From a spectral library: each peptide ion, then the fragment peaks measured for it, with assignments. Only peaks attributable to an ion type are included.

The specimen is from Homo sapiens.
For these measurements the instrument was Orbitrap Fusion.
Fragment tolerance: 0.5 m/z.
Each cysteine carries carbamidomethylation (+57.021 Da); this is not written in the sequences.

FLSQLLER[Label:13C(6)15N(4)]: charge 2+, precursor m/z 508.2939
[185.1:20] <y1>
[233.1:58] <a2>
[261.1:11] <b2>
[296.1:7] <y2-H2O>
[314.1:7] <y2>
[427.2:12] <y3>
[540.3:23] <y4>
[668.4:13] <y5>
[755.4:100] <y6>
[756.4:39] <y6 13C>
[868.5:18] <y7>
Est. probability: 99%

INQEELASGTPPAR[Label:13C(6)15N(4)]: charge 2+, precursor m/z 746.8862
[185.1:22] <y1>
[200.1:21] <a2>
[228.0:33] <b2>
[339.2:23] <b3-NH3>
[356.2:23] <b3>
[432.2:30] <y4-H2O>
[450.2:92] <y4>
[608.3:52] <y6>
[695.3:95] <y7>
[766.4:100] <y8>
[767.4:37] <y8 13C>
[879.5:60] <y9>
[880.5:27] <y9 13C>
[1008.5:69] <y10>
[1009.5:28] <y10 13C>
[1137.6:47] <y11>
[1138.5:39] <y11 13C>
[1265.5:25] <y12>
Est. probability: 99%

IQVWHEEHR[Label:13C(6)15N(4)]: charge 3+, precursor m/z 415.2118
[159.1:73] <imm W>
[167.0:16] <y1-H2O>
[185.1:88] <y1>
[225.1:13] <b2-NH3>
[242.1:13] <b2>
[304.2:21] <y2-H2O>
[322.2:79] <y2>
[359.2:100] <y5^2>
[433.2:12] <y3-H2O>
[451.2:41] <y3>
[557.0:20] <y8-H2O^2>
[562.3:14] <y4-H2O>
[580.2:97] <y4>
[581.2:27] <y4 13C>
[717.3:90] <y5>
[718.3:27] <y5 13C>
[903.4:53] <y6>
[904.4:23] <y6 13C>
Est. probability: 99%

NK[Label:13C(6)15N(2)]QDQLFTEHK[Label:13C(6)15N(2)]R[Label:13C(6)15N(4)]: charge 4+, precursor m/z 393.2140
[185.1:100] <y1>
[233.2:29] <b2-H2O>
[251.1:18] <b2>
[303.2:31] <y2-H2O>
[321.2:45] <y2>
[344.9:73] <y5^2>
[379.2:19] <b3>
[409.3:25] <y6-H2O^2>
[418.2:68] <y6^2>
[458.3:80] <y3>
[494.2:22] <b4>
[587.3:65] <y4>
[688.3:88] <y5>
[689.4:25] <y5 13C>
[835.3:28] <y6>
Est. probability: 99%